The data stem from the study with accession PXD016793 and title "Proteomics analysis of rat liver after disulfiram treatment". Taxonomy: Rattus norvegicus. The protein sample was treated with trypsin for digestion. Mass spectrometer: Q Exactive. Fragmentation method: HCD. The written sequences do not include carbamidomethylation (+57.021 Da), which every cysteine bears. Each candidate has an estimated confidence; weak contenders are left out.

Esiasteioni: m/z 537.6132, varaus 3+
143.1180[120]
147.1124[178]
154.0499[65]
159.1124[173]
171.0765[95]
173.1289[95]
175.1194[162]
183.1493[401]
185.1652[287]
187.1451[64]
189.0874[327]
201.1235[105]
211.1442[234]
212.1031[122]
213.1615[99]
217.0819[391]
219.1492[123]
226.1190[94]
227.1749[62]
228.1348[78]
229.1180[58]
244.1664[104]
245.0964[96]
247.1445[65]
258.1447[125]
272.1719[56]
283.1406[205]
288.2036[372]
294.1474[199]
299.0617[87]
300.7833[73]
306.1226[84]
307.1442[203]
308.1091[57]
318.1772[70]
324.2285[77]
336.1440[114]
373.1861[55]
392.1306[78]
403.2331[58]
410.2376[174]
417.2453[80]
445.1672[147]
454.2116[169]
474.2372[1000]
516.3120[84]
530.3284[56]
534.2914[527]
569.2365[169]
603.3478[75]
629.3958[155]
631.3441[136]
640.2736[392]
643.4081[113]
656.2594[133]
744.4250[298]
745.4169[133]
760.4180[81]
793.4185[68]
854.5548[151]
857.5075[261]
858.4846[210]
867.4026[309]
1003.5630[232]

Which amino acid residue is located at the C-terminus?
Lysine, written K.

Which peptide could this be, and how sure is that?
1) KEYLPIGGLADFCK: 0.99

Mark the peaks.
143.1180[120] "unknown"
147.1124[178] "y1"
154.0499[65] "unknown"
159.1124[173] "unknown"
171.0765[95] "unknown"
173.1289[95] "unknown"
175.1194[162] "unknown"
183.1493[401] "unknown"
185.1652[287] "unknown"
187.1451[64] "unknown"
189.0874[327] "unknown"
201.1235[105] "unknown"
211.1442[234] "unknown"
212.1031[122] "unknown"
213.1615[99] "unknown"
217.0819[391] "unknown"
219.1492[123] "unknown"
226.1190[94] "unknown"
227.1749[62] "unknown"
228.1348[78] "int(IGG)"
229.1180[58] "unknown"
244.1664[104] "unknown"
245.0964[96] "unknown"
247.1445[65] "unknown"
258.1447[125] "b2"
272.1719[56] "unknown"
283.1406[205] "unknown"
288.2036[372] "unknown"
294.1474[199] "unknown"
299.0617[87] "unknown"
300.7833[73] "unknown"
306.1226[84] "unknown"
307.1442[203] "y2"
308.1091[57] "unknown"
318.1772[70] "unknown"
324.2285[77] "int(LPI)"
336.1440[114] "unknown"
373.1861[55] "unknown"
392.1306[78] "unknown"
403.2331[58] "unknown"
410.2376[174] "unknown"
417.2453[80] "unknown"
445.1672[147] "unknown"
454.2116[169] "y3"
474.2372[1000] "unknown"
516.3120[84] "unknown"
530.3284[56] "unknown"
534.2914[527] "b4"
569.2365[169] "y4"
603.3478[75] "a5"
629.3958[155] "unknown"
631.3441[136] "b5"
640.2736[392] "y5"
643.4081[113] "unknown"
656.2594[133] "unknown"
744.4250[298] "b6"
745.4169[133] "unknown"
760.4180[81] "unknown"
793.4185[68] "unknown"
854.5548[151] "unknown"
857.5075[261] "unknown"
858.4846[210] "unknown"
867.4026[309] "y8"
1003.5630[232] "unknown"

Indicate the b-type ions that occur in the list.
b2, b4, b5 and b6.

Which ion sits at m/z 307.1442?
The ion observed at m/z 307.1442 is y2. It represents the last 2 residues (CK), charge 1+.

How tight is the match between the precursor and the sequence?
+0.2 ppm, based on a calculated m/z of 537.6131.

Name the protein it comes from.
Aspartate aminotransferase, mitochondrial (Got2, P00507), residues 94 to 107; the same sequence is also encoded elsewhere (other genes: 1).